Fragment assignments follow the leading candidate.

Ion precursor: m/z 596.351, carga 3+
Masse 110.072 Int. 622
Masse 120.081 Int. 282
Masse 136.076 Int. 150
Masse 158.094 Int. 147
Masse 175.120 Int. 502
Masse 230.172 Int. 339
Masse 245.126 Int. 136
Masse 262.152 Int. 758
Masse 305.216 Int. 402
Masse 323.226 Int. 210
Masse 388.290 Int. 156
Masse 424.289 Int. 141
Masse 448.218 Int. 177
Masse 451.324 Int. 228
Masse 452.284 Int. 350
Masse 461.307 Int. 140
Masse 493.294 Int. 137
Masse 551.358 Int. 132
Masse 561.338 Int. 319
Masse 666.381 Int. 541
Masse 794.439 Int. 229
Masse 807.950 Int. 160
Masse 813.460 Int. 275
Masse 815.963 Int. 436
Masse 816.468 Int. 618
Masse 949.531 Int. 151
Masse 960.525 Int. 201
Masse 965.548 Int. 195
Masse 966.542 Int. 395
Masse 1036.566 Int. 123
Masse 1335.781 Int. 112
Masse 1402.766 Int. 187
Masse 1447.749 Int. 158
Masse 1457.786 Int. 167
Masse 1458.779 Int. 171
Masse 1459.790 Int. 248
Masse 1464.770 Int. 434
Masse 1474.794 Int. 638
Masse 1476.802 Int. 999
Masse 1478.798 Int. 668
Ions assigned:
  666.381 b3
  305.216 cleaved tag
  452.284 b1
  561.338 y8^2
  120.081 imm(F)
  451.324 y1
  965.548 y7
  424.289 a1
  551.358 b2
  1335.781 y10
Best match: [TMTpro]-FVDRGDGVVSK[TMTpro]
Reliability: 0.99
Modified residues: a TMTpro tag on the N-terminus and a TMTpro tag on K11 | Molecular formula: C67[13C]14H133N17[15N]4O23 | Intensity explained: 22% | Bond coverage: 5 of 10 | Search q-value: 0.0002 | Precursor neutral mass: 1786.031 Da | Residues the ladder does not order: G5-S10

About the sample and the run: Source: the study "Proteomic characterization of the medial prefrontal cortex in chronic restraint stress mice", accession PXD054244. Species of origin: Mus musculus. Protease: trypsin. What were the spectra measured on? Orbitrap Fusion Lumos.